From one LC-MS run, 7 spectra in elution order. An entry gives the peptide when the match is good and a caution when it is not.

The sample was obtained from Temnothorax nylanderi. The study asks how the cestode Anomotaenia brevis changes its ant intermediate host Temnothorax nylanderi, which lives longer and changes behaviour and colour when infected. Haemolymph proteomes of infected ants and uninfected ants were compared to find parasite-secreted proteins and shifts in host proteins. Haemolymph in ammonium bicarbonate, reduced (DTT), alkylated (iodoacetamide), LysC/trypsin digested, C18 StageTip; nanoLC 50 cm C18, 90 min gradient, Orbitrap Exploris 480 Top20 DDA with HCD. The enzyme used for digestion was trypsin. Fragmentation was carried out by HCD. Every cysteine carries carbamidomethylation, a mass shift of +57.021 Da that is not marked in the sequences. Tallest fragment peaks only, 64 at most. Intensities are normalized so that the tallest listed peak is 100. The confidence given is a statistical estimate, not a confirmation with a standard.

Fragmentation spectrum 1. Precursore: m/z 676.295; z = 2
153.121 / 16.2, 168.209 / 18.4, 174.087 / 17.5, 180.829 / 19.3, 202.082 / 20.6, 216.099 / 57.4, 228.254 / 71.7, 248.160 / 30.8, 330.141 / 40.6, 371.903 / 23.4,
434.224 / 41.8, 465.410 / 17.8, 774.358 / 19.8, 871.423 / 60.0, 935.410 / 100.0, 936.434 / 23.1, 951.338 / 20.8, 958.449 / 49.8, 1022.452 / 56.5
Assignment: NSQSPQM[Oxidation]EGETK, 90%
Formula: C52H86N16O24S; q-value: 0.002; Observed mass: 1350.575 Da; Order not fixed by the main ion series: N1-S2, P5-E8, G9-E10, T11-K12
Fragment assignments:
153.121 / 16.2 [?], 168.209 / 18.4 [?], 174.087 / 17.5 [a2+], 180.829 / 19.3 [?], 202.082 / 20.6 [b2+], 216.099 / 57.4 [int. SQ], 228.254 / 71.7 [?], 248.160 / 30.8 [y2+], 330.141 / 40.6 [b3+], 371.903 / 23.4 [?],
434.224 / 41.8 [y4+], 465.410 / 17.8 [?], 774.358 / 19.8 [y7-CH4SO+], 871.423 / 60.0 [?], 935.410 / 100.0 [y8+], 936.434 / 23.1 [?], 951.338 / 20.8 [?], 958.449 / 49.8 [y9-CH4SO+], 1022.452 / 56.5 [y9+]

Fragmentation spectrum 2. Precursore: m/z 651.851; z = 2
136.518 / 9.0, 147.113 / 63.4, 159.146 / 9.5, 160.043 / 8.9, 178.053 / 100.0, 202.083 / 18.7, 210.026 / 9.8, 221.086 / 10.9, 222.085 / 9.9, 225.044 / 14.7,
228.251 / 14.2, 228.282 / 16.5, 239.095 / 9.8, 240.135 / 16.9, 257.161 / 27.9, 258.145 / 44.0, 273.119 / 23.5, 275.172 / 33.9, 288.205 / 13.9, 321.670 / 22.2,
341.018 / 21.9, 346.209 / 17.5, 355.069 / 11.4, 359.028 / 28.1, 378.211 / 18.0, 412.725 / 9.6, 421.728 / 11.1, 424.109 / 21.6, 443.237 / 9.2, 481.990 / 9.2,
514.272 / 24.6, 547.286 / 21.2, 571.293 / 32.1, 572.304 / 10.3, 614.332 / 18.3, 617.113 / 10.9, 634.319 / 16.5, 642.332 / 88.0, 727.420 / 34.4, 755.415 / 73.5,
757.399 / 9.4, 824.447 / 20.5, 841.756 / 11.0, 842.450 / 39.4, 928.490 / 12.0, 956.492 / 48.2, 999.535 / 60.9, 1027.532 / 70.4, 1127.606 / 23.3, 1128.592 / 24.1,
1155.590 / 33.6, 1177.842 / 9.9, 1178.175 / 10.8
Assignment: RANTQAISNAQK via the M+1 peak, 99%
Formula: C52H92N20O19; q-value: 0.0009; Observed mass: 1301.687 Da (M+1 peak); Order not fixed by the main ion series: R1-T4
Fragment assignments:
136.518 / 9.0 [?], 147.113 / 63.4 [y1+], 159.146 / 9.5 [?], 160.043 / 8.9 [?], 178.053 / 100.0 [?], 202.083 / 18.7 [int. SN], 210.026 / 9.8 [?], 221.086 / 10.9 [?], 222.085 / 9.9 [?], 225.044 / 14.7 [?],
228.251 / 14.2 [?], 228.282 / 16.5 [?], 239.095 / 9.8 [?], 240.135 / 16.9 [?], 257.161 / 27.9 [y2-H2O+], 258.145 / 44.0 [y2-NH3+], 273.119 / 23.5 [int. SNA], 275.172 / 33.9 [y2+], 288.205 / 13.9 [?], 321.670 / 22.2 [b6++],
341.018 / 21.9 [?], 346.209 / 17.5 [y3+], 355.069 / 11.4 [?], 359.028 / 28.1 [?], 378.211 / 18.0 [b7++], 412.725 / 9.6 [b8-H2O++], 421.728 / 11.1 [b8++], 424.109 / 21.6 [?], 443.237 / 9.2 [b4+], 481.990 / 9.2 [?],
514.272 / 24.6 [b10++], 547.286 / 21.2 [y5+], 571.293 / 32.1 [b5+], 572.304 / 10.3 [?], 614.332 / 18.3 [?], 617.113 / 10.9 [?], 634.319 / 16.5 [?], 642.332 / 88.0 [b6+], 727.420 / 34.4 [a7+], 755.415 / 73.5 [b7+],
757.399 / 9.4 [?], 824.447 / 20.5 [b8-H2O+], 841.756 / 11.0 [?], 842.450 / 39.4 [b8+], 928.490 / 12.0 [?], 956.492 / 48.2 [b9+], 999.535 / 60.9 [a10+], 1027.532 / 70.4 [b10+], 1127.606 / 23.3 [?], 1128.592 / 24.1 [?],
1155.590 / 33.6 [b11+], 1177.842 / 9.9 [?], 1178.175 / 10.8 [?]

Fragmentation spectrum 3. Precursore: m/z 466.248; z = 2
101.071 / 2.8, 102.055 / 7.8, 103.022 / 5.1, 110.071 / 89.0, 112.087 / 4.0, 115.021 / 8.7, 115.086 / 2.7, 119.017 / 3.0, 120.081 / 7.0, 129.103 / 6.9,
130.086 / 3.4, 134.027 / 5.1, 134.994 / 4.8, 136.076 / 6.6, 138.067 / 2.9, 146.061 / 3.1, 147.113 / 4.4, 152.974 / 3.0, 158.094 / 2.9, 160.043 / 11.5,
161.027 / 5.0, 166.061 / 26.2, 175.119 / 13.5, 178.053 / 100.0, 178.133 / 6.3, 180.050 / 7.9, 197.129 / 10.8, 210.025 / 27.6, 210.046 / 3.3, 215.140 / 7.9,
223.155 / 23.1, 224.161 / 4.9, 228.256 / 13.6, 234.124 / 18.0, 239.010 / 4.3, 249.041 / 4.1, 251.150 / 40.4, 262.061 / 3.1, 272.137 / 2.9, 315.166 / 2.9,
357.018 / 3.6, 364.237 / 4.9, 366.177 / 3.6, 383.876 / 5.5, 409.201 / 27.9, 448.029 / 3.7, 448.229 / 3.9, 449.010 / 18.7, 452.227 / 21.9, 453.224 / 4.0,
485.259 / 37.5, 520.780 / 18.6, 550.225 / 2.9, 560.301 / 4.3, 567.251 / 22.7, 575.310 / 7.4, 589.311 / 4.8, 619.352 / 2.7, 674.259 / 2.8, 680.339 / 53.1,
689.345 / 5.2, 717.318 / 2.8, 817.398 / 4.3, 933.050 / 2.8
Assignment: LHLDYNR via the M+1 peak, 99%
Formula: C41H63N13O12; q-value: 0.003; Observed mass: 930.481 Da (M+1 peak); Order not fixed by the main ion series: Y5-N6
Fragment assignments:
101.071 / 2.8 [?], 102.055 / 7.8 [?], 103.022 / 5.1 [?], 110.071 / 89.0 [H immonium], 112.087 / 4.0 [R-NH3 immonium], 115.021 / 8.7 [?], 115.086 / 2.7 [?], 119.017 / 3.0 [?], 120.081 / 7.0 [?], 129.103 / 6.9 [?],
130.086 / 3.4 [?], 134.027 / 5.1 [?], 134.994 / 4.8 [?], 136.076 / 6.6 [Y immonium], 138.067 / 2.9 [?], 146.061 / 3.1 [?], 147.113 / 4.4 [?], 152.974 / 3.0 [?], 158.094 / 2.9 [y1-NH3+], 160.043 / 11.5 [?],
161.027 / 5.0 [?], 166.061 / 26.2 [?], 175.119 / 13.5 [y1+], 178.053 / 100.0 [?], 178.133 / 6.3 [?], 180.050 / 7.9 [?], 197.129 / 10.8 [?], 210.025 / 27.6 [?], 210.046 / 3.3 [?], 215.140 / 7.9 [?],
223.155 / 23.1 [a2+], 224.161 / 4.9 [?], 228.256 / 13.6 [?], 234.124 / 18.0 [?], 239.010 / 4.3 [?], 249.041 / 4.1 [?], 251.150 / 40.4 [b2+], 262.061 / 3.1 [?], 272.137 / 2.9 [y2-NH3+], 315.166 / 2.9 [?],
357.018 / 3.6 [?], 364.237 / 4.9 [b3+], 366.177 / 3.6 [int. HLD], 383.876 / 5.5 [?], 409.201 / 27.9 [y6++], 448.029 / 3.7 [?], 448.229 / 3.9 [?], 449.010 / 18.7 [?], 452.227 / 21.9 [y3+], 453.224 / 4.0 [?],
485.259 / 37.5 [?], 520.780 / 18.6 [?], 550.225 / 2.9 [y4-NH3+], 560.301 / 4.3 [?], 567.251 / 22.7 [y4+], 575.310 / 7.4 [?], 589.311 / 4.8 [?], 619.352 / 2.7 [?], 674.259 / 2.8 [?], 680.339 / 53.1 [y5+],
689.345 / 5.2 [?], 717.318 / 2.8 [?], 817.398 / 4.3 [y6+], 933.050 / 2.8 [?]

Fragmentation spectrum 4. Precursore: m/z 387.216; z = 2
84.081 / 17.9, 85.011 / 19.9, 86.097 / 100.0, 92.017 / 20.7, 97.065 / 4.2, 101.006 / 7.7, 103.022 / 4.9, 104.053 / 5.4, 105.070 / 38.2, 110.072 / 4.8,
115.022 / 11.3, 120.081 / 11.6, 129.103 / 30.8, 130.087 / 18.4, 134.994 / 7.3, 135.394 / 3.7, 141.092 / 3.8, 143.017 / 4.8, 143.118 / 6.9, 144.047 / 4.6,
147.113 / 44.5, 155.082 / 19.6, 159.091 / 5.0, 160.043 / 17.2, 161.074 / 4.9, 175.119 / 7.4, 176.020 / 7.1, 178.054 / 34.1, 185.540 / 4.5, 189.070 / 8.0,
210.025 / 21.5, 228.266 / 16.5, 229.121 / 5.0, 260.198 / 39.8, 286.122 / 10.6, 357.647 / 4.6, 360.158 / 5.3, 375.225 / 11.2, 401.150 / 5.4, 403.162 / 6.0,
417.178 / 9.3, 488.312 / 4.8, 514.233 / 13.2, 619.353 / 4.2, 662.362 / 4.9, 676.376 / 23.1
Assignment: PGMLDLK, 99%
Formula: C34H60N8O10S; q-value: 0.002; Observed mass: 772.417 Da; Order not fixed by the main ion series: none
Fragment assignments:
84.081 / 17.9 [K-NH3 immonium], 85.011 / 19.9 [?], 86.097 / 100.0 [L/I immonium], 92.017 / 20.7 [?], 97.065 / 4.2 [?], 101.006 / 7.7 [?], 103.022 / 4.9 [?], 104.053 / 5.4 [M immonium], 105.070 / 38.2 [?], 110.072 / 4.8 [?],
115.022 / 11.3 [?], 120.081 / 11.6 [?], 129.103 / 30.8 [y1-H2O+], 130.087 / 18.4 [y1-NH3+], 134.994 / 7.3 [?], 135.394 / 3.7 [?], 141.092 / 3.8 [?], 143.017 / 4.8 [?], 143.118 / 6.9 [?], 144.047 / 4.6 [?],
147.113 / 44.5 [y1+], 155.082 / 19.6 [b2+], 159.091 / 5.0 [?], 160.043 / 17.2 [?], 161.074 / 4.9 [int. GM-CO], 175.119 / 7.4 [?], 176.020 / 7.1 [?], 178.054 / 34.1 [?], 185.540 / 4.5 [?], 189.070 / 8.0 [int. GM],
210.025 / 21.5 [?], 228.266 / 16.5 [?], 229.121 / 5.0 [?], 260.198 / 39.8 [y2+], 286.122 / 10.6 [b3+], 357.647 / 4.6 [?], 360.158 / 5.3 [int. MLD], 375.225 / 11.2 [y3+], 401.150 / 5.4 [?], 403.162 / 6.0 [?],
417.178 / 9.3 [int. GMLD], 488.312 / 4.8 [y4+], 514.233 / 13.2 [b5+], 619.353 / 4.2 [y5+], 662.362 / 4.9 [?], 676.376 / 23.1 [y6+]

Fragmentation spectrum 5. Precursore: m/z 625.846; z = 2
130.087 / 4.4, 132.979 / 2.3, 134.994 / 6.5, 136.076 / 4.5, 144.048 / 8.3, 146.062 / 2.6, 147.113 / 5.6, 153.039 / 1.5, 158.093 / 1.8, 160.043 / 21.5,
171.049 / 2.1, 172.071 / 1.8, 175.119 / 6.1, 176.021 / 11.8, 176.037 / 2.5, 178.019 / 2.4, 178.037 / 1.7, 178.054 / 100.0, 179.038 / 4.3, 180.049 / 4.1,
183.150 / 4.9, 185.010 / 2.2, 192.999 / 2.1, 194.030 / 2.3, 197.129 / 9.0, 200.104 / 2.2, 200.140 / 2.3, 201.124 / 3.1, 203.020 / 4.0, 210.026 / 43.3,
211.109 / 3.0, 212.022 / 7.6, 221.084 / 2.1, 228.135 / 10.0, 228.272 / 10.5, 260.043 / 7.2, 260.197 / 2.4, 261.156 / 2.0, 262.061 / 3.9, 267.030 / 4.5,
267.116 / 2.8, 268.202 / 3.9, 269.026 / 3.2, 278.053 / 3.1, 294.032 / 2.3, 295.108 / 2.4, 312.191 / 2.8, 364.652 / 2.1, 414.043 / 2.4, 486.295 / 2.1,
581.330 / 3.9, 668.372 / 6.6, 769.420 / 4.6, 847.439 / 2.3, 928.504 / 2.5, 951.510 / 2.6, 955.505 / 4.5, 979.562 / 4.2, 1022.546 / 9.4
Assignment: VQAELQSSFLK via the M+1 peak, 60%; alternatively none of these, 40%
Observed mass: 1249.677 Da (M+1 peak)
Fragment assignments:
130.087 / 4.4 [y1-NH3+], 132.979 / 2.3 [?], 134.994 / 6.5 [?], 136.076 / 4.5 [?], 144.048 / 8.3 [?], 146.062 / 2.6 [?], 147.113 / 5.6 [y1+], 153.039 / 1.5 [?], 158.093 / 1.8 [?], 160.043 / 21.5 [?],
171.049 / 2.1 [?], 172.071 / 1.8 [?], 175.119 / 6.1 [?], 176.021 / 11.8 [?], 176.037 / 2.5 [?], 178.019 / 2.4 [?], 178.037 / 1.7 [?], 178.054 / 100.0 [?], 179.038 / 4.3 [?], 180.049 / 4.1 [?],
183.150 / 4.9 [?], 185.010 / 2.2 [?], 192.999 / 2.1 [?], 194.030 / 2.3 [?], 197.129 / 9.0 [?], 200.104 / 2.2 [?], 200.140 / 2.3 [a2+], 201.124 / 3.1 [?], 203.020 / 4.0 [?], 210.026 / 43.3 [?],
211.109 / 3.0 [b2-NH3+], 212.022 / 7.6 [?], 221.084 / 2.1 [?], 228.135 / 10.0 [b2+], 228.272 / 10.5 [?], 260.043 / 7.2 [?], 260.197 / 2.4 [y2+], 261.156 / 2.0 [?], 262.061 / 3.9 [?], 267.030 / 4.5 [?],
267.116 / 2.8 [?], 268.202 / 3.9 [?], 269.026 / 3.2 [?], 278.053 / 3.1 [?], 294.032 / 2.3 [?], 295.108 / 2.4 [?], 312.191 / 2.8 [?], 364.652 / 2.1 [?], 414.043 / 2.4 [?], 486.295 / 2.1 [?],
581.330 / 3.9 [y5+], 668.372 / 6.6 [?], 769.420 / 4.6 [?], 847.439 / 2.3 [?], 928.504 / 2.5 [?], 951.510 / 2.6 [y8+], 955.505 / 4.5 [?], 979.562 / 4.2 [?], 1022.546 / 9.4 [y9+]

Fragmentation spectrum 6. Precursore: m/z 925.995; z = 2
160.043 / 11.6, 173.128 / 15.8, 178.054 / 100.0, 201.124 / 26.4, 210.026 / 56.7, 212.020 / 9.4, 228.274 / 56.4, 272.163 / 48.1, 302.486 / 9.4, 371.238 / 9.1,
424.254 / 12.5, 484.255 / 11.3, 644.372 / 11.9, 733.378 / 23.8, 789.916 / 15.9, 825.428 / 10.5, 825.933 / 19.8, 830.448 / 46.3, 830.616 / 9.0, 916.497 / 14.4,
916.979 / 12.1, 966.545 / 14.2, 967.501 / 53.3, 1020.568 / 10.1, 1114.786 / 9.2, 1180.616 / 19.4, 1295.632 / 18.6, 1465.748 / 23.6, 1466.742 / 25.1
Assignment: SIALGLDNVHGETATVPR via the M+1 peak, 99%
Formula: C79H132N24O27; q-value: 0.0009; From protein: Carboxypeptidase Q (LOC112467918, A0A6J1RIK7); Observed mass: 1849.975 Da (M+1 peak); Order not fixed by the main ion series: S1-I2, G5-L6, N8-V9, G11-E12, T13-T15, P17-R18
Fragment assignments:
160.043 / 11.6 [?], 173.128 / 15.8 [a2+], 178.054 / 100.0 [?], 201.124 / 26.4 [b2+], 210.026 / 56.7 [?], 212.020 / 9.4 [?], 228.274 / 56.4 [?], 272.163 / 48.1 [b3+], 302.486 / 9.4 [?], 371.238 / 9.1 [y3+],
424.254 / 12.5 [b5-H2O+], 484.255 / 11.3 [y9++], 644.372 / 11.9 [y6+], 733.378 / 23.8 [y14++], 789.916 / 15.9 [b16++], 825.428 / 10.5 [y16++], 825.933 / 19.8 [y16++ isotope], 830.448 / 46.3 [y8+], 830.616 / 9.0 [?], 916.497 / 14.4 [parent-H2O++],
916.979 / 12.1 [parent-NH3++], 966.545 / 14.2 [?], 967.501 / 53.3 [y9+], 1020.568 / 10.1 [b10+], 1114.786 / 9.2 [?], 1180.616 / 19.4 [y11+], 1295.632 / 18.6 [y12+], 1465.748 / 23.6 [y14+], 1466.742 / 25.1 [y14+ isotope]

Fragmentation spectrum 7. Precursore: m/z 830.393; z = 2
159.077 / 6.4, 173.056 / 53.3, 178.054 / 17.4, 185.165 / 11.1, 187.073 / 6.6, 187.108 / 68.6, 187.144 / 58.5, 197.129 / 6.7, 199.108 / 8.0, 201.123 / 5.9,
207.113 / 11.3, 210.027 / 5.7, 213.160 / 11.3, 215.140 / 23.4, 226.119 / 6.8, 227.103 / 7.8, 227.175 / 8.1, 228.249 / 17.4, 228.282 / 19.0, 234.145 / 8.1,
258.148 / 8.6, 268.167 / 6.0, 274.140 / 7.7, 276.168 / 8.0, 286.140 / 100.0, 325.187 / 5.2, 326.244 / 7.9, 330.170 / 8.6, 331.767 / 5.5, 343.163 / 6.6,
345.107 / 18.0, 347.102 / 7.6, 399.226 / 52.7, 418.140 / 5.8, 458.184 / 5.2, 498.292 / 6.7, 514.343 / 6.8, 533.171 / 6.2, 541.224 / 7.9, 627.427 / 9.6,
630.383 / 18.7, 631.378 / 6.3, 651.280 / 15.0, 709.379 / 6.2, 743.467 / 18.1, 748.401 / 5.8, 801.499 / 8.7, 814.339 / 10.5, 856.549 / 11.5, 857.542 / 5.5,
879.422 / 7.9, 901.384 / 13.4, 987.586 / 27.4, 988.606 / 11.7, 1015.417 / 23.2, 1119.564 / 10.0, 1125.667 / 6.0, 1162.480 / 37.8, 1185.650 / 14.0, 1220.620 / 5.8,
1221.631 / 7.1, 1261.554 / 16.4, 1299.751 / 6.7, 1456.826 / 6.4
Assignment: [Carbamyl]-ELLVFNSYCEQSK, 90%
Formula: C72H110N18O25S; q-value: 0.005; Observed mass: 1658.771 Da; Order not fixed by the main ion series: C9-Q11, S12-K13
Fragment assignments:
159.077 / 6.4 [?], 173.056 / 53.3 [b1+], 178.054 / 17.4 [?], 185.165 / 11.1 [?], 187.073 / 6.6 [?], 187.108 / 68.6 [?], 187.144 / 58.5 [?], 197.129 / 6.7 [?], 199.108 / 8.0 [?], 201.123 / 5.9 [?],
207.113 / 11.3 [?], 210.027 / 5.7 [?], 213.160 / 11.3 [?], 215.140 / 23.4 [?], 226.119 / 6.8 [?], 227.103 / 7.8 [?], 227.175 / 8.1 [?], 228.249 / 17.4 [?], 228.282 / 19.0 [?], 234.145 / 8.1 [y2+],
258.148 / 8.6 [a2+], 268.167 / 6.0 [?], 274.140 / 7.7 [?], 276.168 / 8.0 [?], 286.140 / 100.0 [b2+], 325.187 / 5.2 [?], 326.244 / 7.9 [int. LLV], 330.170 / 8.6 [?], 331.767 / 5.5 [?], 343.163 / 6.6 [?],
345.107 / 18.0 [?], 347.102 / 7.6 [?], 399.226 / 52.7 [b3+], 418.140 / 5.8 [int. CEQ], 458.184 / 5.2 [?], 498.292 / 6.7 [b4+], 514.343 / 6.8 [?], 533.171 / 6.2 [?], 541.224 / 7.9 [?], 627.427 / 9.6 [?],
630.383 / 18.7 [?], 631.378 / 6.3 [?], 651.280 / 15.0 [y5+], 709.379 / 6.2 [?], 743.467 / 18.1 [?], 748.401 / 5.8 [?], 801.499 / 8.7 [?], 814.339 / 10.5 [y6+], 856.549 / 11.5 [?], 857.542 / 5.5 [?],
879.422 / 7.9 [?], 901.384 / 13.4 [y7+], 987.586 / 27.4 [?], 988.606 / 11.7 [?], 1015.417 / 23.2 [y8+], 1119.564 / 10.0 [?], 1125.667 / 6.0 [?], 1162.480 / 37.8 [y9+], 1185.650 / 14.0 [?], 1220.620 / 5.8 [?],
1221.631 / 7.1 [?], 1261.554 / 16.4 [y10+], 1299.751 / 6.7 [?], 1456.826 / 6.4 [?]